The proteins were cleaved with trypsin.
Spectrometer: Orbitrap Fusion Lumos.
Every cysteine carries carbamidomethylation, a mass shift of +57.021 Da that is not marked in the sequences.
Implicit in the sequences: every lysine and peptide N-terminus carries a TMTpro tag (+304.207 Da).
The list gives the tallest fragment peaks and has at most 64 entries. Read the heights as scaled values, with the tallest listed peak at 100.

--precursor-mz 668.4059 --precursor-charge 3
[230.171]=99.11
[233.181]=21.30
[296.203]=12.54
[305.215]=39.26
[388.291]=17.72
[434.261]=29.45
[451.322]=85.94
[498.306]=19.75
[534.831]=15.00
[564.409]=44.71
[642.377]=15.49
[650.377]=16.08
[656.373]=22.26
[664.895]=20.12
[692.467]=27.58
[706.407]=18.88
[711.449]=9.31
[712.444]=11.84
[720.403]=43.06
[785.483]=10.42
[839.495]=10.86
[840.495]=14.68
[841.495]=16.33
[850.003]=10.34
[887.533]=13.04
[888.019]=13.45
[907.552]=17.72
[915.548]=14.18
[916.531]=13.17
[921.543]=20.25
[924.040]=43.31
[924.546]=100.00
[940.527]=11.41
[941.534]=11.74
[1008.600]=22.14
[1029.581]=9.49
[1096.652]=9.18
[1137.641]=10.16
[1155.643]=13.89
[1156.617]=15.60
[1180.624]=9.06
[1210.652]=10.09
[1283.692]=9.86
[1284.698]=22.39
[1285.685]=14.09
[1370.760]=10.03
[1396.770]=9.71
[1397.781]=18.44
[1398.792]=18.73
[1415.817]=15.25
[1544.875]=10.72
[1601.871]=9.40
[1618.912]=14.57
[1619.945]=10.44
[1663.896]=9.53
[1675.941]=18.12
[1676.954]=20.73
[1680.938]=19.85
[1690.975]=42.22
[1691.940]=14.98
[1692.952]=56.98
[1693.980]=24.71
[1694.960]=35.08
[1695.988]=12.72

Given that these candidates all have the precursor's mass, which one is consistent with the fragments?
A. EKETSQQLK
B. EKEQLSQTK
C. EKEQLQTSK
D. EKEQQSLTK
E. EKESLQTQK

A, that is, EKETSQQLK. Matched b and y fragment ions: 12 for A, 6 for B, 6 for C, 6 for D and 6 for E.

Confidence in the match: 99%
Identified fragments: y1 +K at 451.322, y2 +L at 564.409, y3 +Q at 692.467, y5 +SQ at 907.552, y6 +T at 1008.600, y7 +E at 1137.641, y8^2+ +K at 785.483, b1 +E at 434.261, b3^2+ +KE at 498.306, b4 +T at 1096.652, b6^2+ +SQ at 656.373, b7^2+ +Q at 720.403, intact tag at 305.215